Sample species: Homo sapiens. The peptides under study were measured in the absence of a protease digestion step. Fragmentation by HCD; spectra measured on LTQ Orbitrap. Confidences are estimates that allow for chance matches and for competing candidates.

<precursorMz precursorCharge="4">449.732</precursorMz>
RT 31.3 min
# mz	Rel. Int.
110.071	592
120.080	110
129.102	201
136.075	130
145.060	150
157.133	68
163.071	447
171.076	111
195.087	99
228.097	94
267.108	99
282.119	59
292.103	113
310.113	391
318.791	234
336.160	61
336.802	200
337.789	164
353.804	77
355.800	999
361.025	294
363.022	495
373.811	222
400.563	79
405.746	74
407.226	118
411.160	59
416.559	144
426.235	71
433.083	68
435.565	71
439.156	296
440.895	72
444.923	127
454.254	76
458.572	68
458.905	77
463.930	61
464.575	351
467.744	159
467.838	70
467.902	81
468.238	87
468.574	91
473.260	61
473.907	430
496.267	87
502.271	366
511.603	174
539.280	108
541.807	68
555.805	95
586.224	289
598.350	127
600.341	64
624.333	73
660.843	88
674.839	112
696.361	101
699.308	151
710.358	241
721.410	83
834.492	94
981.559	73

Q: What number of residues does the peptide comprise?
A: It has 16 residues.

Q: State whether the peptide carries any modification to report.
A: Negative.

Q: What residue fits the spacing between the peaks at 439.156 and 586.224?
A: A residue mass of 147.068, that of phenylalanine (F), matches the observed gap of 147.068.

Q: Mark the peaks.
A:
- imm H, 110.07
- imm F, 120.08
- a2, 145.06
- y2, 163.07
- a3, 282.12
- b3-H2O, 292.10
- b3, 310.11
- a4, 411.16
- b4, 439.16
- b12+++, 473.91
- y13+++, 496.27
- b13+++, 511.60
- b5, 586.22
- b11++, 674.84
- b6, 699.31
- b12++, 710.36

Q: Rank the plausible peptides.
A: DGHEFIVKREHALTSG [99%]

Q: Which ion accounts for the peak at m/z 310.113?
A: Ion b3 is the peak at m/z 310.113: the first 3 residues (DGH), charge 1+.